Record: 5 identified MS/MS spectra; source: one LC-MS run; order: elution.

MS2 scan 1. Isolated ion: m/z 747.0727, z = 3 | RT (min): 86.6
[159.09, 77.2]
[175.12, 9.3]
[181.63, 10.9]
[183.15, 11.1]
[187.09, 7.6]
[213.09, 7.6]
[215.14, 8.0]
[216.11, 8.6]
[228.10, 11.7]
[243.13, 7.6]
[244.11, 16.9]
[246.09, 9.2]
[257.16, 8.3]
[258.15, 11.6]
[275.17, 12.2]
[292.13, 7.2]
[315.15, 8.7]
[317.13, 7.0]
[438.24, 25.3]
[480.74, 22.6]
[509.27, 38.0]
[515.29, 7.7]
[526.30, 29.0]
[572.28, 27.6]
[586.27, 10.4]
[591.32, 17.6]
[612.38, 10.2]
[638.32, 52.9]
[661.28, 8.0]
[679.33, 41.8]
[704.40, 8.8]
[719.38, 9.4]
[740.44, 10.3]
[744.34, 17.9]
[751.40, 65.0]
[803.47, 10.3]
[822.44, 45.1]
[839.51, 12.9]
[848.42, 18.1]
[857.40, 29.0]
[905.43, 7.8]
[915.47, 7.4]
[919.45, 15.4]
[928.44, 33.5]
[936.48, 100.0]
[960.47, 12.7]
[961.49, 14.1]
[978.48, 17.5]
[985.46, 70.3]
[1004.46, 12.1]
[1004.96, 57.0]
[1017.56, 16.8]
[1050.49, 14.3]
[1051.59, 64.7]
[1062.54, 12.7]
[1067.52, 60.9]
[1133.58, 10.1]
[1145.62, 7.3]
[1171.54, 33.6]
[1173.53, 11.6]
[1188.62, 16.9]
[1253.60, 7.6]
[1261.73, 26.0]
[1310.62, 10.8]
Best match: HGLWGQPTTPLPDVQLNLPR
Estimated confidence: 90%
Also possible: none close
PTMs: none
Formula: C102H159N29O28
Peak identities:
[159.09, 77.2] = W immonium
[175.12, 9.3] = y1
[181.63, 10.9] = ?
[183.15, 11.1] = ?
[187.09, 7.6] = ?
[213.09, 7.6] = ?
[215.14, 8.0] = ?
[216.11, 8.6] = ?
[228.10, 11.7] = ?
[243.13, 7.6] = ?
[244.11, 16.9] = ?
[246.09, 9.2] = ?
[257.16, 8.3] = ?
[258.15, 11.6] = ?
[275.17, 12.2] = ?
[292.13, 7.2] = ?
[315.15, 8.7] = ?
[317.13, 7.0] = ?
[438.24, 25.3] = ?
[480.74, 22.6] = b9-H2O++
[509.27, 38.0] = ?
[515.29, 7.7] = ?
[526.30, 29.0] = y9++
[572.28, 27.6] = ?
[586.27, 10.4] = ?
[591.32, 17.6] = ?
[612.38, 10.2] = y5
[638.32, 52.9] = ?
[661.28, 8.0] = ?
[679.33, 41.8] = b6
[704.40, 8.8] = ?
[719.38, 9.4] = ?
[740.44, 10.3] = y6
[744.34, 17.9] = ?
[751.40, 65.0] = ?
[803.47, 10.3] = ?
[822.44, 45.1] = ?
[839.51, 12.9] = y7
[848.42, 18.1] = ?
[857.40, 29.0] = ?
[905.43, 7.8] = ?
[915.47, 7.4] = ?
[919.45, 15.4] = ?
[928.44, 33.5] = ?
[936.48, 100.0] = ?
[960.47, 12.7] = b9-H2O
[961.49, 14.1] = ?
[978.48, 17.5] = b9
[985.46, 70.3] = ?
[1004.46, 12.1] = ?
[1004.96, 57.0] = ?
[1017.56, 16.8] = ?
[1050.49, 14.3] = ?
[1051.59, 64.7] = y9
[1062.54, 12.7] = ?
[1067.52, 60.9] = ?
[1133.58, 10.1] = ?
[1145.62, 7.3] = ?
[1171.54, 33.6] = ?
[1173.53, 11.6] = ?
[1188.62, 16.9] = b11
[1253.60, 7.6] = ?
[1261.73, 26.0] = y11
[1310.62, 10.8] = ?

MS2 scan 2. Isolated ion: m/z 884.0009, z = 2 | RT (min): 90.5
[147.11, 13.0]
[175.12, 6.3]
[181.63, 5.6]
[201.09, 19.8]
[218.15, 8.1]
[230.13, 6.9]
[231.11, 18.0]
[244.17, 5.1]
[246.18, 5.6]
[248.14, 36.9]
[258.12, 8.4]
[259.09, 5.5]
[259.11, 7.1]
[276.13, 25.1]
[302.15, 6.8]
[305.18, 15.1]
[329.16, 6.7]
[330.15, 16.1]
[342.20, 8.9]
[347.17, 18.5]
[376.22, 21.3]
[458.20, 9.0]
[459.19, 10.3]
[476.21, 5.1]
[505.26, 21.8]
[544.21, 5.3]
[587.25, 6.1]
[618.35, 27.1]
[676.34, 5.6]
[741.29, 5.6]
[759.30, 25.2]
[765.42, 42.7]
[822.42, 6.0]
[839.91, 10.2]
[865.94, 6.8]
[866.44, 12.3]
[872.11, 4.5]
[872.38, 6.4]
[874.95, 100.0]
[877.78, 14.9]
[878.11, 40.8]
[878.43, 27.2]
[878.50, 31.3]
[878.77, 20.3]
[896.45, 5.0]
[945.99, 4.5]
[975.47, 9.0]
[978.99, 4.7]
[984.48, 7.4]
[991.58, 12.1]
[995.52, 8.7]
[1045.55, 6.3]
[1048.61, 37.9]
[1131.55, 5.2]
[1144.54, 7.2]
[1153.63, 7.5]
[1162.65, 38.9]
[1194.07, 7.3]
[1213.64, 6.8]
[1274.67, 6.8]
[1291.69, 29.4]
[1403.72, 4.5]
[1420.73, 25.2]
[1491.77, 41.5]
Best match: LLDLVEVNNTIIADPK
Estimated confidence: 90%
Also possible: none close
PTMs: none
Formula: C79H135N19O26
Peak identities:
[147.11, 13.0] = y1
[175.12, 6.3] = ?
[181.63, 5.6] = ?
[201.09, 19.8] = ?
[218.15, 8.1] = ?
[230.13, 6.9] = ?
[231.11, 18.0] = ?
[244.17, 5.1] = y2
[246.18, 5.6] = ?
[248.14, 36.9] = ?
[258.12, 8.4] = ?
[259.09, 5.5] = ?
[259.11, 7.1] = ?
[276.13, 25.1] = ?
[302.15, 6.8] = ?
[305.18, 15.1] = ?
[329.16, 6.7] = ?
[330.15, 16.1] = ?
[342.20, 8.9] = b3
[347.17, 18.5] = ?
[376.22, 21.3] = ?
[458.20, 9.0] = ?
[459.19, 10.3] = ?
[476.21, 5.1] = ?
[505.26, 21.8] = ?
[544.21, 5.3] = ?
[587.25, 6.1] = ?
[618.35, 27.1] = ?
[676.34, 5.6] = ?
[741.29, 5.6] = ?
[759.30, 25.2] = ?
[765.42, 42.7] = ?
[822.42, 6.0] = ?
[839.91, 10.2] = ?
[865.94, 6.8] = ?
[866.44, 12.3] = ?
[872.11, 4.5] = ?
[872.38, 6.4] = ?
[874.95, 100.0] = ?
[877.78, 14.9] = ?
[878.11, 40.8] = ?
[878.43, 27.2] = ?
[878.50, 31.3] = b8-H2O
[878.77, 20.3] = ?
[896.45, 5.0] = ?
[945.99, 4.5] = ?
[975.47, 9.0] = ?
[978.99, 4.7] = ?
[984.48, 7.4] = ?
[991.58, 12.1] = ?
[995.52, 8.7] = ?
[1045.55, 6.3] = ?
[1048.61, 37.9] = ?
[1131.55, 5.2] = ?
[1144.54, 7.2] = ?
[1153.63, 7.5] = ?
[1162.65, 38.9] = ?
[1194.07, 7.3] = ?
[1213.64, 6.8] = y11
[1274.67, 6.8] = ?
[1291.69, 29.4] = ?
[1403.72, 4.5] = ?
[1420.73, 25.2] = ?
[1491.77, 41.5] = ?
Likely also present: QFAEENGLLFLEASAK [z=2] - 218.15 y2 | 276.13 b2 | 305.18 y3 | 347.17 b3 | 376.22 y4 | 476.21 b4 | 505.26 y5 | 618.35 y6 | 765.42 y7 | 991.58 y9 | 1048.61 y10 | 1162.65 y11 | 1291.69 y12 | 1420.73 y13 | 1491.77 y14

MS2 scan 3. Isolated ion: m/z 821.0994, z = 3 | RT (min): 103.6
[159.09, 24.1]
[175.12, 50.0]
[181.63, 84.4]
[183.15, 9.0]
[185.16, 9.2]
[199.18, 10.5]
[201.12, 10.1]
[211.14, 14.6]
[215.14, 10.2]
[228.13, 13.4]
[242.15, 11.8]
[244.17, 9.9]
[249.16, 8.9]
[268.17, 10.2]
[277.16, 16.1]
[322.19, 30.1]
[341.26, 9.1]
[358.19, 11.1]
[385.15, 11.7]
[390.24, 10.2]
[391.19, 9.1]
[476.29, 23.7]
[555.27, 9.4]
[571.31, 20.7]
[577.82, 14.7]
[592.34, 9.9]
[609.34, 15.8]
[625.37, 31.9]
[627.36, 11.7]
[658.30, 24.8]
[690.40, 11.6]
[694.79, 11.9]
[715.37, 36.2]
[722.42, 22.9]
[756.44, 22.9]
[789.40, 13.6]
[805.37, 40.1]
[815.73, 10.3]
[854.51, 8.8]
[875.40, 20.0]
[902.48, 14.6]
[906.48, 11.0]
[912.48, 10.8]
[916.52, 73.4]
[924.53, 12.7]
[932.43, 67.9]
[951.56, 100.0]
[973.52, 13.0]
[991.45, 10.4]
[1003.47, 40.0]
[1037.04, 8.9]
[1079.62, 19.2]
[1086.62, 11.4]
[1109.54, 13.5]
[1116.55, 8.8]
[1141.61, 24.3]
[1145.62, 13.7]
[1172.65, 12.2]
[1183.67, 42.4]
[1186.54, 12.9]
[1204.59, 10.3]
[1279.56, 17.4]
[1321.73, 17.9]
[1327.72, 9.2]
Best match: LYLLANSLQELSLAGC[+57.0215]PQVSER
Estimated confidence: 90%
Also possible: none close
PTMs: carbamidomethylation on C16
Formula: C107H177N29O35S
Peak identities:
[159.09, 24.1] = ?
[175.12, 50.0] = y1
[181.63, 84.4] = ?
[183.15, 9.0] = ?
[185.16, 9.2] = ?
[199.18, 10.5] = ?
[201.12, 10.1] = ?
[211.14, 14.6] = ?
[215.14, 10.2] = ?
[228.13, 13.4] = ?
[242.15, 11.8] = LAG internal
[244.17, 9.9] = ?
[249.16, 8.9] = a2
[268.17, 10.2] = ?
[277.16, 16.1] = b2
[322.19, 30.1] = ?
[341.26, 9.1] = ?
[358.19, 11.1] = y6++
[385.15, 11.7] = ?
[390.24, 10.2] = b3
[391.19, 9.1] = y3
[476.29, 23.7] = ?
[555.27, 9.4] = ?
[571.31, 20.7] = ?
[577.82, 14.7] = ?
[592.34, 9.9] = ?
[609.34, 15.8] = ?
[625.37, 31.9] = ?
[627.36, 11.7] = ?
[658.30, 24.8] = ?
[690.40, 11.6] = ?
[694.79, 11.9] = ?
[715.37, 36.2] = y6
[722.42, 22.9] = ?
[756.44, 22.9] = ?
[789.40, 13.6] = ?
[805.37, 40.1] = ?
[815.73, 10.3] = ?
[854.51, 8.8] = ?
[875.40, 20.0] = y7
[902.48, 14.6] = ?
[906.48, 11.0] = ?
[912.48, 10.8] = ?
[916.52, 73.4] = ?
[924.53, 12.7] = ?
[932.43, 67.9] = y8
[951.56, 100.0] = ?
[973.52, 13.0] = ?
[991.45, 10.4] = ?
[1003.47, 40.0] = y9
[1037.04, 8.9] = ?
[1079.62, 19.2] = ?
[1086.62, 11.4] = ?
[1109.54, 13.5] = ?
[1116.55, 8.8] = y10
[1141.61, 24.3] = ?
[1145.62, 13.7] = b10
[1172.65, 12.2] = ?
[1183.67, 42.4] = ?
[1186.54, 12.9] = ?
[1204.59, 10.3] = ?
[1279.56, 17.4] = ?
[1321.73, 17.9] = ?
[1327.72, 9.2] = b12-H2O
Likely also present: GGIFKPGVPAFTVLQPEGPLAVLR [z=3] - 228.13 b3 | 756.44 b8 | 854.51 y8 | 924.53 b10 | 951.56 y9 | 1079.62 y10 | 1172.65 b12

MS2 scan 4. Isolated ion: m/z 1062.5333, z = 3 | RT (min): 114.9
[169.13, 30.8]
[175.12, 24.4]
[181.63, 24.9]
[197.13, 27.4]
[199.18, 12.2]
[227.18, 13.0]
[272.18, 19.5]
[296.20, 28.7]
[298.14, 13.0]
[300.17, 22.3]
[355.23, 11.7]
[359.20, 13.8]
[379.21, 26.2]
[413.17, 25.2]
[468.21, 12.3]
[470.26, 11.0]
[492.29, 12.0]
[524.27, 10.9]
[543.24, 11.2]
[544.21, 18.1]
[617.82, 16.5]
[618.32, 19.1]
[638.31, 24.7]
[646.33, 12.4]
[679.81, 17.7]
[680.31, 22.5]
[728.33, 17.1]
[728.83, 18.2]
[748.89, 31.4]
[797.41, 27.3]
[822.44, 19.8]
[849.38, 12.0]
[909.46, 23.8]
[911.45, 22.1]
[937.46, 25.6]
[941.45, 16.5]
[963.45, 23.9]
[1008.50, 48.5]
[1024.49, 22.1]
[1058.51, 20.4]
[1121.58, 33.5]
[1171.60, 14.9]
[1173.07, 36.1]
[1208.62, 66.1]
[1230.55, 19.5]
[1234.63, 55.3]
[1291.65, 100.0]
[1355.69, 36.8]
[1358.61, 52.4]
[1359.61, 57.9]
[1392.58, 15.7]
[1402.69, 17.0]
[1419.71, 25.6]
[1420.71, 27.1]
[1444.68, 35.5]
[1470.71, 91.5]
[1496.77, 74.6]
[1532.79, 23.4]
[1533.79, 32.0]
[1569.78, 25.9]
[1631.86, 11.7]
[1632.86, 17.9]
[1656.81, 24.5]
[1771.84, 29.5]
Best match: LPWVC[+57.0215]EDTTQQPVVLQGPLDC[+57.0215]GSLLGFR
Estimated confidence: 90%
Also possible: none close
PTMs: carbamidomethylation on C5 and carbamidomethylation on C21
Formula: C141H221N37O43S2
Peak identities:
[169.13, 30.8] = ?
[175.12, 24.4] = y1
[181.63, 24.9] = ?
[197.13, 27.4] = ?
[199.18, 12.2] = ?
[227.18, 13.0] = ?
[272.18, 19.5] = ?
[296.20, 28.7] = PVV internal
[298.14, 13.0] = ?
[300.17, 22.3] = ?
[355.23, 11.7] = ?
[359.20, 13.8] = ?
[379.21, 26.2] = y3
[413.17, 25.2] = ?
[468.21, 12.3] = ?
[470.26, 11.0] = ?
[492.29, 12.0] = y4
[524.27, 10.9] = ?
[543.24, 11.2] = PWVC[+57.0215] internal
[544.21, 18.1] = ?
[617.82, 16.5] = y11++
[618.32, 19.1] = y11++ 13C
[638.31, 24.7] = b5-H2O
[646.33, 12.4] = y12++
[679.81, 17.7] = ?
[680.31, 22.5] = ?
[728.33, 17.1] = ?
[728.83, 18.2] = ?
[748.89, 31.4] = ?
[797.41, 27.3] = ?
[822.44, 19.8] = ?
[849.38, 12.0] = ?
[909.46, 23.8] = y8
[911.45, 22.1] = ?
[937.46, 25.6] = ?
[941.45, 16.5] = ?
[963.45, 23.9] = ?
[1008.50, 48.5] = ?
[1024.49, 22.1] = y9
[1058.51, 20.4] = ?
[1121.58, 33.5] = ?
[1171.60, 14.9] = ?
[1173.07, 36.1] = ?
[1208.62, 66.1] = ?
[1230.55, 19.5] = b10
[1234.63, 55.3] = y11
[1291.65, 100.0] = y12
[1355.69, 36.8] = ?
[1358.61, 52.4] = b11
[1359.61, 57.9] = b11 13C
[1392.58, 15.7] = ?
[1402.69, 17.0] = y13-NH3
[1419.71, 25.6] = y13
[1420.71, 27.1] = y13 13C
[1444.68, 35.5] = ?
[1470.71, 91.5] = ?
[1496.77, 74.6] = ?
[1532.79, 23.4] = y14
[1533.79, 32.0] = y14 13C
[1569.78, 25.9] = ?
[1631.86, 11.7] = y15
[1632.86, 17.9] = y15 13C
[1656.81, 24.5] = ?
[1771.84, 29.5] = ?
Likely also present: LWPAEDMPFTESGMVPDILFNPHGFPSR [z=3] - 300.17 b2 | 359.20 y3 | 797.41 y7 | 911.45 y8 | 1058.51 y9 | 1171.60 y10 | 1496.77 y13

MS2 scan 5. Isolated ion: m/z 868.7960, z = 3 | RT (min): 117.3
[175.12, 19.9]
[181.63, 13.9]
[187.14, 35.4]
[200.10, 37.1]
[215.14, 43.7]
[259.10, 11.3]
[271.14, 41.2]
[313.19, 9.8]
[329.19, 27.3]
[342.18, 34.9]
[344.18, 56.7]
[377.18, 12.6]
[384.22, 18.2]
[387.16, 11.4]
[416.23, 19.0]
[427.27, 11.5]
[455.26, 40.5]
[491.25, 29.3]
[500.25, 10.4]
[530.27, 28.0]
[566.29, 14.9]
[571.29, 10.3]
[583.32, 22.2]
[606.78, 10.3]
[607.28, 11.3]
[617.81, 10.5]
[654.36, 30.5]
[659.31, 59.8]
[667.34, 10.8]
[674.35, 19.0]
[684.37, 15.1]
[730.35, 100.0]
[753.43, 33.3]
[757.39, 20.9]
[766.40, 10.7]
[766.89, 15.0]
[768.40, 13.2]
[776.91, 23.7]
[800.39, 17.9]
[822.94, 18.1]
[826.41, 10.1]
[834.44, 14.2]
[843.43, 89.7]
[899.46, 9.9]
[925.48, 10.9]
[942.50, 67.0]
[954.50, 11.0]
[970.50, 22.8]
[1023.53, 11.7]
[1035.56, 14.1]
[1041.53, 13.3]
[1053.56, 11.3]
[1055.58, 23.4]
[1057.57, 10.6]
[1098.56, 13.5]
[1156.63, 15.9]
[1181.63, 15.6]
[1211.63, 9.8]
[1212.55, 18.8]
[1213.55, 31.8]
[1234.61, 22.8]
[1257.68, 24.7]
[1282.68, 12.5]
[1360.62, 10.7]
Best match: TLEFPFVNGSAAITTLVLAENSPGR
Estimated confidence: 99%
Also possible: none close
PTMs: none
Formula: C117H186N30O37
Peak identities:
[175.12, 19.9] = y1
[181.63, 13.9] = ?
[187.14, 35.4] = a2
[200.10, 37.1] = y4-NH3++
[215.14, 43.7] = b2
[259.10, 11.3] = NGS internal
[271.14, 41.2] = VNG internal
[313.19, 9.8] = ?
[329.19, 27.3] = y3
[342.18, 34.9] = ?
[344.18, 56.7] = b3
[377.18, 12.6] = ?
[384.22, 18.2] = ?
[387.16, 11.4] = ?
[416.23, 19.0] = y4
[427.27, 11.5] = ?
[455.26, 40.5] = ?
[491.25, 29.3] = b4
[500.25, 10.4] = ?
[530.27, 28.0] = y5
[566.29, 14.9] = ?
[571.29, 10.3] = ?
[583.32, 22.2] = ?
[606.78, 10.3] = ?
[607.28, 11.3] = ?
[617.81, 10.5] = ?
[654.36, 30.5] = ?
[659.31, 59.8] = y6
[667.34, 10.8] = ?
[674.35, 19.0] = ?
[684.37, 15.1] = ?
[730.35, 100.0] = y7
[753.43, 33.3] = ?
[757.39, 20.9] = ?
[766.40, 10.7] = ?
[766.89, 15.0] = ?
[768.40, 13.2] = ?
[776.91, 23.7] = ?
[800.39, 17.9] = ?
[822.94, 18.1] = ?
[826.41, 10.1] = y8-NH3
[834.44, 14.2] = b7
[843.43, 89.7] = y8
[899.46, 9.9] = ?
[925.48, 10.9] = y9-NH3
[942.50, 67.0] = y9
[954.50, 11.0] = ?
[970.50, 22.8] = ?
[1023.53, 11.7] = ?
[1035.56, 14.1] = ?
[1041.53, 13.3] = ?
[1053.56, 11.3] = ?
[1055.58, 23.4] = y10
[1057.57, 10.6] = y21++
[1098.56, 13.5] = ?
[1156.63, 15.9] = y11
[1181.63, 15.6] = ?
[1211.63, 9.8] = ?
[1212.55, 18.8] = ?
[1213.55, 31.8] = ?
[1234.61, 22.8] = b12
[1257.68, 24.7] = y12
[1282.68, 12.5] = ?
[1360.62, 10.7] = ?

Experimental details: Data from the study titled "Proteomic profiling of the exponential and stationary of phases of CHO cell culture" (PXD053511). The sample analysed here came from Cricetulus griseus. Recorded for this sample: strain: CHO-K1GS (non-antibody producing); material: cell pellet; medium: CD FortiCHO with 4 mM L-glutamine; treatment: cycloheximide before harvest; dose: 100 µg/ml for 5 min; time: 96 h (exponential phase). Proteolysis: trypsin. Mass spectrometer Orbitrap Eclipse, fragmentation HCD.